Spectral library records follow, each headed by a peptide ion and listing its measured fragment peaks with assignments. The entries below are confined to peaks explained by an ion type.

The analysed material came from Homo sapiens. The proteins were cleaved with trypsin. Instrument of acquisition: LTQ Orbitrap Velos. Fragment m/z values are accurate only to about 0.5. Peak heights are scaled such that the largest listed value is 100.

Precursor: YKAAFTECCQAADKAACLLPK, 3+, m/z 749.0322
977.32 <100> = y19 2+
942.35 <30> = y18 2+
1001.51 <30> = b19 2+
906.31 <26> = y17 2+
833.26 <17> = y16 2+
292.01 <16> = b2
422.29 <9> = y8 2+
581.15 <8> = b5
715.27 <7> = y7
718.02 <7> = y14 2+
363.06 <5> = b3
1402.35 <5> = b13
434.15 <5> = b4
843.31 <4> = y8
244.03 <4> = y2
782.28 <4> = y15 2+
945.29 <4> = b18 2+
716.20 <3> = y7 13C
968.26 <3> = y19-H2O 2+
682.19 <3> = b6
582.17 <3> = b5 13C
644.22 <3> = y6
844.32 <3> = y8 13C
811.24 <2> = b7
1403.42 <2> = b13 13C
Match confidence: 0.99